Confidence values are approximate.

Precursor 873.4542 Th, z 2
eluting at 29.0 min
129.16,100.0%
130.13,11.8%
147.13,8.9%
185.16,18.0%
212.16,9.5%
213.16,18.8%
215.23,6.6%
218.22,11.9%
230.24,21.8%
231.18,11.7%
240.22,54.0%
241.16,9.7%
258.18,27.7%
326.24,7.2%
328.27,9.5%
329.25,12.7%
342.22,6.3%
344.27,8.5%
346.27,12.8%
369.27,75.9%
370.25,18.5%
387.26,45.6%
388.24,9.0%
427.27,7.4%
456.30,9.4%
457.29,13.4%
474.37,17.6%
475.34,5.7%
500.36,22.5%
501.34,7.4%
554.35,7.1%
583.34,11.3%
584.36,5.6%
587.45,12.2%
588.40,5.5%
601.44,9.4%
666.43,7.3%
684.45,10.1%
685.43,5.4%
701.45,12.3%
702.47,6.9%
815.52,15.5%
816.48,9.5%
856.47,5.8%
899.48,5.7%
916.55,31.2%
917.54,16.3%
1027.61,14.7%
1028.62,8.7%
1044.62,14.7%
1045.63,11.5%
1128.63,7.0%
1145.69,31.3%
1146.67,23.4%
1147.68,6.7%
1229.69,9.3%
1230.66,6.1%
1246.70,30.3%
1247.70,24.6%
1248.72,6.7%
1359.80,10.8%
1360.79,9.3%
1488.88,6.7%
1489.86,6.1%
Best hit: [Carbamidomethyl]-VTELTTQTNNLQQAK
Estimated confidence: leaning
Neutral mass: 1744.894 Da
Matched peaks:
  147.13 y1
  218.22 y2
  346.27 y3
  474.37 y4
  587.45 y5
  701.45 y6
  815.52 y7
  916.55 y8
  1044.62 y9
  1145.69 y10
  1246.70 y11
  1359.80 y12
  1488.88 y13
  258.18 b2
  387.26 b3
  500.36 b4
  601.44 b5
  702.47 b6
  1045.63 b9
  328.27 y3-H2O
  329.25 y3-NH3
  456.30 y4-H2O
  457.29 y4-NH3
  899.48 y8-NH3
  1128.63 y10-NH3
  1229.69 y11-NH3
  240.22 b2-H2O
  369.27 b3-H2O
  583.34 b5-H2O
  129.16 a1
  230.24 a2
  684.45 b6-H2O or y6-NH3
  1027.61 b9-H2O or y9-NH3
  370.25 b3-H2O 13C
  388.24 b3 13C
  475.34 y4 13C
  501.34 b4 13C
  588.40 y5 13C
  816.48 y7 13C
  917.54 y8 13C
  1146.67 y10 13C
  1230.66 y11-NH3 13C
  1247.70 y11 13C
  1360.79 y12 13C
  1489.86 y13 13C

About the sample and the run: This one is from Exaiptasia diaphana. Digestion enzyme: trypsin. Mass spectrometer Orbitrap Fusion Lumos, fragmentation HCD. The fragment scans are low resolution (about ±0.5 m/z).